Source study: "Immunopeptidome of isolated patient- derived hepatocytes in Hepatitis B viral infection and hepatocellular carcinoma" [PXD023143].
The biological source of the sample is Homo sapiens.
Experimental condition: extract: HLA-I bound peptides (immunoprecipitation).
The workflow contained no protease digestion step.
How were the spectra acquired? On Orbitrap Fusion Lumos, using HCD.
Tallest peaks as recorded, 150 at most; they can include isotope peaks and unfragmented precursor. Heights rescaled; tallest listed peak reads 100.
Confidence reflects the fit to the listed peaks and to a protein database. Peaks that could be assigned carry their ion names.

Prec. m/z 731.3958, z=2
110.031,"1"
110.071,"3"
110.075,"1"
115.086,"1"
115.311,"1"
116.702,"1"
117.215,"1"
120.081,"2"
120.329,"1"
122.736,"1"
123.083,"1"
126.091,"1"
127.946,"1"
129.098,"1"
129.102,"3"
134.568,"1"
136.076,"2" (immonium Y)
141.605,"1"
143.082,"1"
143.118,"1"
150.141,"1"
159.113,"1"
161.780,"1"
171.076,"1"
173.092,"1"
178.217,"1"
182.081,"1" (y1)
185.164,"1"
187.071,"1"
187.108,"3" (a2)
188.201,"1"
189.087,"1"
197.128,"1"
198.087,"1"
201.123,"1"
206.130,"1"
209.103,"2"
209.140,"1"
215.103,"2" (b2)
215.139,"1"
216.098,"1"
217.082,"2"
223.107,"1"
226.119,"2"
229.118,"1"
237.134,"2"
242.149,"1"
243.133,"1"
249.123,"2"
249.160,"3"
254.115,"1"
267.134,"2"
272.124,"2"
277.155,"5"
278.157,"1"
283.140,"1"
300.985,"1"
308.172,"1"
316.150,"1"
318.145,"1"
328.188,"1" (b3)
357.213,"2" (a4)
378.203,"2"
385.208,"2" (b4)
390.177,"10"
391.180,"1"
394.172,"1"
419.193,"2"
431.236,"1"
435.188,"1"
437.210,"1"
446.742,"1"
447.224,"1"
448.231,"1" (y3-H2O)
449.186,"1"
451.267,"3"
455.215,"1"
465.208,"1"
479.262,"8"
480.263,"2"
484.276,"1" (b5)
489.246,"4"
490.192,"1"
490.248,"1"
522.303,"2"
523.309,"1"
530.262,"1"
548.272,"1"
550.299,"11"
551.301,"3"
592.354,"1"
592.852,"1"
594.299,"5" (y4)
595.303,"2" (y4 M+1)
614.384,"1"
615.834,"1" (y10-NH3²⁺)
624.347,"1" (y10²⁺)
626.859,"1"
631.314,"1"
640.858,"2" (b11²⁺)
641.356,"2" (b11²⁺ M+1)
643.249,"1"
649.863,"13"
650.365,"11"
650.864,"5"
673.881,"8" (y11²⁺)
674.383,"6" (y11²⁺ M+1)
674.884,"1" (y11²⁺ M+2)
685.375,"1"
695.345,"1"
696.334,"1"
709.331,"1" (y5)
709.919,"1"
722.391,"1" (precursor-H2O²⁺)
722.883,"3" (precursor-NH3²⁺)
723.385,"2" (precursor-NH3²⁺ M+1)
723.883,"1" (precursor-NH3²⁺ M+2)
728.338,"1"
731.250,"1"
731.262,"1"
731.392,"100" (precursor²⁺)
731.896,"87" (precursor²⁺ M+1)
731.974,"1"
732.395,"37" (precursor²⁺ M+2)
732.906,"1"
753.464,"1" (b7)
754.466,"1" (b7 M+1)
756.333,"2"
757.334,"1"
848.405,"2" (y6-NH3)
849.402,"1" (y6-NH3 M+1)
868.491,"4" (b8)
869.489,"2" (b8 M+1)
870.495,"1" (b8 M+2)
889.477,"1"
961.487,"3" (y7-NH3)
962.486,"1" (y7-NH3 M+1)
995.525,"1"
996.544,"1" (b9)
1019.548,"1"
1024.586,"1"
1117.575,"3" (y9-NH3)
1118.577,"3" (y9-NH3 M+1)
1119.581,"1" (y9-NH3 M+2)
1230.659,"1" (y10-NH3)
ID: DVIGVLRDQQRY
Reliability: almost certain, 99%
Mods: none; Calculated monoisotopic mass: 1460.7736 Da; Mass error: +2.4 ppm; Intensity explained: 66%; Bonds covered: 9 of 11; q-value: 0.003; From protein: Nitric oxide synthase 3 (NOS3, P29474); Residues: 1144-1155; Measured neutral mass: 1460.777 Da; Order not shown by the fragments: L6-R7, Q10-R11